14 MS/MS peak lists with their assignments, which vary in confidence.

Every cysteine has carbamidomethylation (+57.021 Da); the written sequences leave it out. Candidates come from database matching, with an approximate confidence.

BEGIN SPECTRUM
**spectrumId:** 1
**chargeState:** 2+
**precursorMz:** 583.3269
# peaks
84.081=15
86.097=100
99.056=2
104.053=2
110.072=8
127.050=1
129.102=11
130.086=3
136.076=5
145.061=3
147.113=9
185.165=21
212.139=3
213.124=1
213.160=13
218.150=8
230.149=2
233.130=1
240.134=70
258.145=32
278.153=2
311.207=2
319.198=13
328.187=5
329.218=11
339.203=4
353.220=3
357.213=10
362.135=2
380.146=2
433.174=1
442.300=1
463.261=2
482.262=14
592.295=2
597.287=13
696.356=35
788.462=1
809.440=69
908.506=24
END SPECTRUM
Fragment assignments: -
Best hit: none found

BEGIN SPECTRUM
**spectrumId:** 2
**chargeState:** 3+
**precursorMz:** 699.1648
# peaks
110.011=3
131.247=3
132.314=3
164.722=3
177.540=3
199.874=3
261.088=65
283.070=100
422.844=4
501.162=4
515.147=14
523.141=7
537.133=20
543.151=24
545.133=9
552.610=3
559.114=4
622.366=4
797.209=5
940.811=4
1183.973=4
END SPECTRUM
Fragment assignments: -
Best hit: not identified

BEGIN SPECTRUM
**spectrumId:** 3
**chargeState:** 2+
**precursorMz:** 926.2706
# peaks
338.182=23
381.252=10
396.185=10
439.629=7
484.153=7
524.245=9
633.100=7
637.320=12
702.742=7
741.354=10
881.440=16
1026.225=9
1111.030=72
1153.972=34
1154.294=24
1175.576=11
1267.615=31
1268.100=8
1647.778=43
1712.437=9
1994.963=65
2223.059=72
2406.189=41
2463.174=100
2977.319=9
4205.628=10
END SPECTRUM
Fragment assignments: -
Best hit: unassigned

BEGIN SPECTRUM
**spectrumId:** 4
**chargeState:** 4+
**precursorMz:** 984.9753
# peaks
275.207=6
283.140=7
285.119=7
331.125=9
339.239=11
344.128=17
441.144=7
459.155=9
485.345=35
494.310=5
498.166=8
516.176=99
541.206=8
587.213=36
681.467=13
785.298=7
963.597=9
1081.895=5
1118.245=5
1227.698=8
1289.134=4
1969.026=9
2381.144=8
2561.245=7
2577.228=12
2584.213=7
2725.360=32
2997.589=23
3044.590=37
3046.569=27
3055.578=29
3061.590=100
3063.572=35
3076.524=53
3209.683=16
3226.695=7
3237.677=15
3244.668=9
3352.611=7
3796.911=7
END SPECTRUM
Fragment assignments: -
Best hit: unidentified

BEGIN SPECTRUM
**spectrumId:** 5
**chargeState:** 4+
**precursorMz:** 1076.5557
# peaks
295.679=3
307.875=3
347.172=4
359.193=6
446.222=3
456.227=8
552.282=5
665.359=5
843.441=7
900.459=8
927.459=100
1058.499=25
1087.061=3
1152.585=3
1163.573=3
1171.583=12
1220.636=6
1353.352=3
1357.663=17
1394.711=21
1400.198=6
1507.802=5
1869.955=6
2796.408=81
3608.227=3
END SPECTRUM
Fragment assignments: 359.193 (y3); 446.222 (y4); 927.459 (y8); 1058.499 (y9); 1171.583 (y10); 1357.663 (y11); 2796.408 (y24); 347.172 (b4); 843.441 (b9); 900.459 (b10); 1394.711 (b15); 1507.802 (b16); 456.227 (int(PMLN))
Best hit: AFAGPASLQGPPSNVLPMLNVEVDKDGKIWIMPPTWSPDK (very likely, 90%)

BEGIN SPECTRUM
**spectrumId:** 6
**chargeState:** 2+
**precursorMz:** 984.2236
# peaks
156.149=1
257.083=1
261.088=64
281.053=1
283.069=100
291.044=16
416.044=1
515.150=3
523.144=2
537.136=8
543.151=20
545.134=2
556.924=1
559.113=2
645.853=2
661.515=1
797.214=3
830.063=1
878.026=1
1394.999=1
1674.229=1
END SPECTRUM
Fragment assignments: -
Best hit: unassigned

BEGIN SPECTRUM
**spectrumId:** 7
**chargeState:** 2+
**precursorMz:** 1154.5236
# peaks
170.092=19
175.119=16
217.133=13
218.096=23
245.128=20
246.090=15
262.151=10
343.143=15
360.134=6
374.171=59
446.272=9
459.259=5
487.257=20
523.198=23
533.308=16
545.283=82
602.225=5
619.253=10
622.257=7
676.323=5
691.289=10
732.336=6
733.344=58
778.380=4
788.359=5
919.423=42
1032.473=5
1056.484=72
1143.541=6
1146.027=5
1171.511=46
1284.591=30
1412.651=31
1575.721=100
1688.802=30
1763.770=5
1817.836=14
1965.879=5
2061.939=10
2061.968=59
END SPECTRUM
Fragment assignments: -
Best hit: no peptide assigned

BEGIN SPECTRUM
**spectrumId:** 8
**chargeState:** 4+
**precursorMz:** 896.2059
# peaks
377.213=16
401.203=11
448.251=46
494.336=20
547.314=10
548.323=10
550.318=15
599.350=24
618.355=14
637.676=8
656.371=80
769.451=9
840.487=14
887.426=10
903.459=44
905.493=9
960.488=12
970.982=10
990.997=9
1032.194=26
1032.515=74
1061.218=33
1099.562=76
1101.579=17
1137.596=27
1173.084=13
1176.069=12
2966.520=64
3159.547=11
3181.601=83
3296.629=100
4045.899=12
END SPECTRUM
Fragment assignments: 550.318 (y9(2+)); 960.488 (y25(3+)); 2966.520 (y26); 1032.194 (y28(3+)); 3181.601 (y29); 1061.218 (y29(3+)); 3296.629 (y30); 1099.562 (y30(3+)); 401.203 (b4); 1176.069 (b23-NH3(2+))
Best hit: TAIDSGASPDEVRQDVQAVSDLLDEAVQVRIER (toss-up, 60%)

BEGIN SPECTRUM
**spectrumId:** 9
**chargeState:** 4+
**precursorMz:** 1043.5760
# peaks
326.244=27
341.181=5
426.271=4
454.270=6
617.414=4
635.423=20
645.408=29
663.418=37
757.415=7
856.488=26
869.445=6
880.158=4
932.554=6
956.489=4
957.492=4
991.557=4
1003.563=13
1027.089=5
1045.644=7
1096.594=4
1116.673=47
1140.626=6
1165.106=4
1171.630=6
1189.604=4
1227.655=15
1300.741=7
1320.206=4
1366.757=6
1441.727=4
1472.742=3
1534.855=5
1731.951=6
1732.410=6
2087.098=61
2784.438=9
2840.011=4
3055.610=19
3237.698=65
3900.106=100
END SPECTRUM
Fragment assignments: 757.415 (y6); 856.488 (y7); 1003.563 (y8); 1140.626 (y9); 1227.655 (y10); 3055.610 (y28); 326.244 (b3); 663.418 (b6); 932.554 (b9); 1045.644 (b10); 1116.673 (b11); 1534.855 (b15); 3900.106 (b37); 645.408 (b6-H2O); 635.423 (a6)
Best hit: IIVISHPTAIAPGYTPVLHAHTAQVAATISHFVSK[Acetyl]IDPR (very likely, 90%)

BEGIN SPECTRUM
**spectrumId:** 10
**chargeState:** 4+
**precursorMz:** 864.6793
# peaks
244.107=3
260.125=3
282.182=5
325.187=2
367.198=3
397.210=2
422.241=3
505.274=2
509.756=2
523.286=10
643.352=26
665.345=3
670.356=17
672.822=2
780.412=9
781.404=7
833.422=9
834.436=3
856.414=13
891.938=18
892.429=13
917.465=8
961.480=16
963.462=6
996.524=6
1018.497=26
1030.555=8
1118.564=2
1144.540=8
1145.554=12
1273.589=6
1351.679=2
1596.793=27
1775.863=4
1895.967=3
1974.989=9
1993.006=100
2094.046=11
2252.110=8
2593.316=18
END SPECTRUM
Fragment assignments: -
Best hit: no confident match

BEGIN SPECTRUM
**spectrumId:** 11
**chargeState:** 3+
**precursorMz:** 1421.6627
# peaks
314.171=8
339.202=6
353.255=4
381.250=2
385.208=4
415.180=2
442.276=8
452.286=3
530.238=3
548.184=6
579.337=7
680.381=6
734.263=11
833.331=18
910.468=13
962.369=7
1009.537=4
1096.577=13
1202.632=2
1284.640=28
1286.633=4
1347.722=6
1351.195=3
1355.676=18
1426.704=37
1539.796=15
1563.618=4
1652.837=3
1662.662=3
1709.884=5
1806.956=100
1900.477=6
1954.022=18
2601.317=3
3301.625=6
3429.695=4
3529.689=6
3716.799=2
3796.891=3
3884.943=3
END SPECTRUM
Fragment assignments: 442.276 (y4); 579.337 (y5); 680.381 (y6); 910.468 (y8); 1009.537 (y9); 1096.577 (y10); 1284.640 (y12); 1355.676 (y13); 1426.704 (y14); 1539.796 (y15); 1709.884 (y17); 1806.956 (y18); 1954.022 (y19); 2601.317 (y25); 3301.625 (y32); 3529.689 (y34); 548.184 (b5); 734.263 (b6); 833.331 (b7); 962.369 (b8); 1563.618 (b14); 1662.662 (b15); 381.250 (int(PGLI)); 452.286 (int(PGLIA))
Best hit: GMDPM[Oxidation]WVEGSEDNVVNFTGEVFPGLIAAGMSVTETHGLPR (toss-up, 50%); or GM[Oxidation]DPMWVEGSEDNVVNFTGEVFPGLIAAGMSVTETHGLPR (toss-up, 40%)
Same sequence; the site is what is uncertain.

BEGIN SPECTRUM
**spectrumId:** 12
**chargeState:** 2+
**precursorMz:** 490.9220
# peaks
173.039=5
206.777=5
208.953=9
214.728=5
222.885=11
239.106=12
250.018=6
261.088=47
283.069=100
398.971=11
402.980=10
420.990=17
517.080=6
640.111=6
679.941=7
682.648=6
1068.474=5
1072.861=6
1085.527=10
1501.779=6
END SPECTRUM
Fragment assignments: -
Best hit: not identified

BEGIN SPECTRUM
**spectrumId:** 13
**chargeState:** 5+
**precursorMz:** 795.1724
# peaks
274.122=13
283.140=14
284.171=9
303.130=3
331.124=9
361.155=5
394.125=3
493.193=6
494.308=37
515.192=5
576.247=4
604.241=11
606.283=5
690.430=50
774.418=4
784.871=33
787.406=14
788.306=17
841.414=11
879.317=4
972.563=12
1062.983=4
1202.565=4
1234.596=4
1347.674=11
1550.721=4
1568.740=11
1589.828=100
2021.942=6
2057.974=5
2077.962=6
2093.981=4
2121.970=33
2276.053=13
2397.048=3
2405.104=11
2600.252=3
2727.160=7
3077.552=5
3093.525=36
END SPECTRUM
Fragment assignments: -
Best hit: unidentified

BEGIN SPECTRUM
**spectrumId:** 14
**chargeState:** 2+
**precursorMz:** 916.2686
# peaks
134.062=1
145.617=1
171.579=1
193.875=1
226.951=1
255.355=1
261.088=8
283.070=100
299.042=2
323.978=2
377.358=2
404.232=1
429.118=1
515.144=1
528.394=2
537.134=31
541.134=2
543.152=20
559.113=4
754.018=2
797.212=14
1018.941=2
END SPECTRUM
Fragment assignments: -
Best hit: unknown

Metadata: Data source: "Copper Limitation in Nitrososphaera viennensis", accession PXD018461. Origin (species): Nitrososphaera viennensis EN76. Digestion protease: trypsin. The mass spectrometer used for acquisition was Q Exactive Plus. Charge deconvolution was applied to those fragments whose charge was readable.